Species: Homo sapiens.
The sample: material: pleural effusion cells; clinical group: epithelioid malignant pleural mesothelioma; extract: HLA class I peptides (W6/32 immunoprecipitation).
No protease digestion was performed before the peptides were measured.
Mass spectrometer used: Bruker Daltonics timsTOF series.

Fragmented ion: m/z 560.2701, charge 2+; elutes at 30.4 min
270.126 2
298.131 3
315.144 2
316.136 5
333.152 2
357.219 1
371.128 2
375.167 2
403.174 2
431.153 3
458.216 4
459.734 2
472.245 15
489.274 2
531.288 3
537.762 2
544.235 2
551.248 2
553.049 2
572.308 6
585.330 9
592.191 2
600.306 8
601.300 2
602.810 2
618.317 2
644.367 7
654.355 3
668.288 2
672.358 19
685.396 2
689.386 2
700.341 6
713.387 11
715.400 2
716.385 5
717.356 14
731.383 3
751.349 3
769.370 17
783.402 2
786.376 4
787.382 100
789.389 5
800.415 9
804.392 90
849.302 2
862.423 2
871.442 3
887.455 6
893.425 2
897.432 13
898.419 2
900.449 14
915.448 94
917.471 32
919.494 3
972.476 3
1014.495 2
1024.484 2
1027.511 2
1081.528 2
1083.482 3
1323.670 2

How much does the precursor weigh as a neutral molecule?
Taking the proton mass 1.00728 off the m/z and then multiplying by 2 gives 1118.526 Da.

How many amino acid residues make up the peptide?
Residue count: 9.

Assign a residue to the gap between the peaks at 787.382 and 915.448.
Observed difference: 128.066. Matching residue: glutamine (Q). Residue mass: 128.059.

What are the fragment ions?
y(2) 333.15
y(5) 717.36
y(6) 804.39
y(7) 917.47
b(4) 403.17
b(6) 672.36
b(7) 787.38
b(8) 915.45
b(8)++ 458.22
y(2)-H2O 315.14
y(3)-NH3 431.15
y(4)-NH3 544.24
y(5)-NH3 700.34
y(6)-H2O 786.38
y(7)-NH3 900.45
b(3)-H2O 298.13
b(6)-H2O 654.36
b(7)-H2O 769.37
b(8)-H2O 897.43
b(8)-NH3 898.42
a(6) 644.37
a(8) 887.46
internal-ISR 357.22
internal-SRLD 472.25

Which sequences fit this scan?
DSISRLDQW
Confidence: very strong, 99%